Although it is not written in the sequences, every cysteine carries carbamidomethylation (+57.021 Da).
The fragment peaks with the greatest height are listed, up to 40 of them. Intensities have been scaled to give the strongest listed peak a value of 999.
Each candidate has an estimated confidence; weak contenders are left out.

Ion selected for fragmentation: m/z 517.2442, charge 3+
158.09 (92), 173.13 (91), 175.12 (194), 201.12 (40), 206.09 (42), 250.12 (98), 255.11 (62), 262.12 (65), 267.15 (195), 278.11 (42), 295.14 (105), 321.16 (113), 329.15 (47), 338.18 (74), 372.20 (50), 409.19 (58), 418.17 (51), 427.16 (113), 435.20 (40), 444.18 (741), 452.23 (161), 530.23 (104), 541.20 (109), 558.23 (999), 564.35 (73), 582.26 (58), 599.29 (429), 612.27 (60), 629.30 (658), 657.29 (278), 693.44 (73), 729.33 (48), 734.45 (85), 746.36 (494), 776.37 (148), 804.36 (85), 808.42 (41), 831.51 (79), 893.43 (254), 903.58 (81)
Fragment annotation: [(558.23, "b5"), (444.18, "b4"), (629.30, "a6"), (746.36, "y5"), (599.29, "y4"), (657.29, "b6"), (893.43, "y6"), (267.15, "int. FF-CO"), (175.12, "y1"), (452.23, "y3"), (776.37, "a7"), (427.16, "b4-NH3"), (321.16, "y2-NH3"), (541.20, "b5-NH3"), (295.14, "int. FF"), (530.23, "a5"), (250.12, "int. NY-CO"), (158.09, "y1-NH3"), (804.36, "b7"), (338.18, "y2"), (262.12, "int. FN"), (255.11, "b2-NH3"), (582.26, "y4-NH3"), (409.19, "int. FFN"), (729.33, "y5-NH3"), (329.15, "b3"), (278.11, "int. NY"), (435.20, "y3-NH3")]
First choice: RDGDNVFFFNYR
Estimated confidence: almost certain, 99%
Could also be: -
Mods: none; Chemical formula: C71H96N20O20; Calculated monoisotopic mass: 1548.7110 Da; Explained intensity: 88%; Protein match: 2,3-bisphosphoglycerate-independent phosphoglycerate mutase (MMYC01_206046, A0A175VZ47); Organism: Madurella mycetomatis; Observed mass: 1548.711 Da; Specificity: one end was not made by the enzyme

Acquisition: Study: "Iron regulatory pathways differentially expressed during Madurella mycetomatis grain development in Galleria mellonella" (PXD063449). Organism of origin: Madurella mycetomatis. Mycelia grown 7 days in iron-deplete medium, ground in liquid nitrogen, SDS lysis, FASP tryptic digest; 250 ng peptides on Dionex RSLCnano with Q Exactive, 2 h 13 min gradient, Top15 DDA; Proteome Discoverer search. For digestion, trypsin was used. Instrument and fragmentation method: Q Exactive, HCD.